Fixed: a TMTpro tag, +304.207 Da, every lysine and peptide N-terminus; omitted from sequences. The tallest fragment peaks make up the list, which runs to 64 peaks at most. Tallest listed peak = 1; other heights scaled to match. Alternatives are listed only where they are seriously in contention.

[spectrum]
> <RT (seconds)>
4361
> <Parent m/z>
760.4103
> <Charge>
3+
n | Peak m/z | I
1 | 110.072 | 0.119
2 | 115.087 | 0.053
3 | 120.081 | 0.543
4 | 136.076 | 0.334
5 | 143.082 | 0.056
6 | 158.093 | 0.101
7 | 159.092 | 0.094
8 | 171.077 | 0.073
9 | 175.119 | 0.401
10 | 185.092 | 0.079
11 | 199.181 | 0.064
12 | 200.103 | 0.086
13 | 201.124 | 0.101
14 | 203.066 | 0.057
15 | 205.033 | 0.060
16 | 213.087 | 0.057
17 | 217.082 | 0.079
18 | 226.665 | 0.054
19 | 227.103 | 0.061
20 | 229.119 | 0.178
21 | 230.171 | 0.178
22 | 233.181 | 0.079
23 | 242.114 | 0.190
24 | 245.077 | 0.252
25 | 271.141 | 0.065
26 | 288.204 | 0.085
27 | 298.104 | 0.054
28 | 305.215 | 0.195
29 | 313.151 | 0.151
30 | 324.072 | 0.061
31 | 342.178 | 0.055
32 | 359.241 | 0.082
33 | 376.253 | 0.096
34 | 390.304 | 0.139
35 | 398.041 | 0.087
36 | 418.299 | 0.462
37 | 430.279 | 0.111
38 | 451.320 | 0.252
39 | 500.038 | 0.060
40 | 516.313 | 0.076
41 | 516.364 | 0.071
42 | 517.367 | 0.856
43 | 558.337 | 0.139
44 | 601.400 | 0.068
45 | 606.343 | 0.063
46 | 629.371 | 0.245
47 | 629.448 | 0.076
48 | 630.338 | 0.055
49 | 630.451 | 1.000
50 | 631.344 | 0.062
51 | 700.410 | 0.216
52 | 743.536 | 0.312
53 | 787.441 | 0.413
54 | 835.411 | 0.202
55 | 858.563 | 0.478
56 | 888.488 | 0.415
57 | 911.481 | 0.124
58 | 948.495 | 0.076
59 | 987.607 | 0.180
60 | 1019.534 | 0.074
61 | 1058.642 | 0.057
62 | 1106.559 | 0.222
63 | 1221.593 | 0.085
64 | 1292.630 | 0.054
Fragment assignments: 630.451 b3, 517.367 b2, 858.563 b5, 418.299 b1, 888.488 y9, 787.441 y8, 175.119 y1, 743.536 b4, 245.077 int DE, 629.371 y6, 1106.559 y11, 700.410 y7, 305.215 cleaved tag, 987.607 b6, 229.119 int LD, 558.337 y5, 390.304 a1, 430.279 y4, 201.124 int LD-CO, 158.093 y1-NH3, 200.103 int AQ, 1221.593 y12, 288.204 y2, 359.241 y3, 217.082 int DE-CO, 1019.534 y10, 271.141 int AAQ, 1058.642 b7, 203.066 int DS, 143.082 int AA, 342.178 int AAQA, 1292.630 y13, 115.087 int AA-CO
Rank 1: IVILDEADSMTSAAQAALR [very strong]
Monoisotopic mass: 2278.2163 Da | Precursor error: -3.2 ppm | Explained intensity: 67% | Protein: Replication factor C subunit 4 (RFC4, P35249) | Location: 146-164

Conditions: This sample is of Homo sapiens origin. The sample: strain: LNCaP; material: nuclear lysate. Enzymatic digestion was performed using trypsin. The spectra come from Orbitrap Exploris 480, and fragmentation was by HCD.